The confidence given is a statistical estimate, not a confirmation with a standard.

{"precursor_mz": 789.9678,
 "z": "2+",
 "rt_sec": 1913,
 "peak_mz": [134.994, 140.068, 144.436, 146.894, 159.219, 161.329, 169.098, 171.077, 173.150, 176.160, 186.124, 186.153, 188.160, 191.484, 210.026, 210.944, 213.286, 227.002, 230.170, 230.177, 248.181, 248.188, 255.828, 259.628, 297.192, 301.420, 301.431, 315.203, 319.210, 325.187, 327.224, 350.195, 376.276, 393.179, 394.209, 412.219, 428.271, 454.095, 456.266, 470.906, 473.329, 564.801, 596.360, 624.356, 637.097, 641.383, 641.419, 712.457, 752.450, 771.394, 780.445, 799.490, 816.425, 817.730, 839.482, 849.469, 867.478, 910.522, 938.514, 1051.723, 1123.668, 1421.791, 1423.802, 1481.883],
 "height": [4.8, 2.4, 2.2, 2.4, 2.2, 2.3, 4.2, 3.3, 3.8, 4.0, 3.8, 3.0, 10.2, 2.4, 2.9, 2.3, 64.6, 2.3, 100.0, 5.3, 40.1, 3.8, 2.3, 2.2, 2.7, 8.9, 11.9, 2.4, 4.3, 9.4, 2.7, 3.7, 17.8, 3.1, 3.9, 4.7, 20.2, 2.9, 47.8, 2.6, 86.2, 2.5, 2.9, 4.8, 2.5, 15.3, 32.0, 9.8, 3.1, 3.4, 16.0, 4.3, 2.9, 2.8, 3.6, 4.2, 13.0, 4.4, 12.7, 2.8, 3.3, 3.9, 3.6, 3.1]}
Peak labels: y1 = 376.28, y2 = 473.33, y4 = 641.42, y5 = 712.46, y6 = 799.49, b1 = 140.07, b5 = 780.45, b6 = 867.48, b7 = 938.51, b6-H2O = 849.47, a5 = 752.45, a6 = 839.48, a7 = 910.52, int DPAK(tmt) = 641.38, cleaved tag = 230.17
Peptide: (ac)-PDPAK(tmt)SAPAPK(tmt)
Assignment confidence: secure
Modifications: acetylation on the N-terminus, a TMT 6/10/11-plex tag on K5 and a TMT 6/10/11-plex tag on K11 | Monoisotopic mass: 1577.9183 Da | Error: +1.7 ppm | Matched intensity: 49% | Bond coverage: 6 of 10 | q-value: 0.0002

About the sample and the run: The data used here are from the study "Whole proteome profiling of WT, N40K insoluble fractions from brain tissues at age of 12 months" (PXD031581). The sample was sourced from Mus musculus. The peptides result from digestion with trypsin. Peptides were fragmented with HCD and the spectra were recorded on Q Exactive HF.